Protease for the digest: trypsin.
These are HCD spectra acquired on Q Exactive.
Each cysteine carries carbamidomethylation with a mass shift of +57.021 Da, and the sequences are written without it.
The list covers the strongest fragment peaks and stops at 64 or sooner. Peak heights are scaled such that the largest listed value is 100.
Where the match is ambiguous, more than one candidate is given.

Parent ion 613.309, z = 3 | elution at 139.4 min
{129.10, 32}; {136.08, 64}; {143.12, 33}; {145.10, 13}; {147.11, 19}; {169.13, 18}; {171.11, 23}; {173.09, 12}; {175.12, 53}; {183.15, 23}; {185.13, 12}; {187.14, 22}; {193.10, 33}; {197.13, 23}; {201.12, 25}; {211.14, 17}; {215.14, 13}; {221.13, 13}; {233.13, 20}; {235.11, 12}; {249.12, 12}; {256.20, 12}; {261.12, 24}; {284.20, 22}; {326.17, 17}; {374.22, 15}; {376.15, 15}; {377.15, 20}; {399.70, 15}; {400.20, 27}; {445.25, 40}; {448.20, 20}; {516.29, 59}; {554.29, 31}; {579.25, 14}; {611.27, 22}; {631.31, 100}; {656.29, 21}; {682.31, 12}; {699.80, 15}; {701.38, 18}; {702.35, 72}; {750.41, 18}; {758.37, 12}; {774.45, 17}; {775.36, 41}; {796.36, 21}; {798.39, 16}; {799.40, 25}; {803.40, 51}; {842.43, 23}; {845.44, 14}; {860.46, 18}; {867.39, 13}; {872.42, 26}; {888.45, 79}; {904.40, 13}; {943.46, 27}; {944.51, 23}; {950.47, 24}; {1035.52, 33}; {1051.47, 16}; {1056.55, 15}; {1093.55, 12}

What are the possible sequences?
GDSYRPVIFTADAAQAR, probability 0.99

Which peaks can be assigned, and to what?
136.08 = imm Y, 175.12 = y1, 374.22 = y3, 445.25 = y4, 516.29 = y5, 579.25 = b5, 631.31 = y6, 702.35 = y7, 775.36 = b7, 803.40 = y8, 860.46 = a8, 888.45 = b8, 950.47 = y9, 1035.52 = b9

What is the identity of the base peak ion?
At m/z 631.31 the ion is y6, which denotes the last 6 residues (DAAQAR), charge 1+.

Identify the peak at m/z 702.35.
The ion y7 accounts for m/z 702.35: the last 7 residues (ADAAQAR), charge 1+.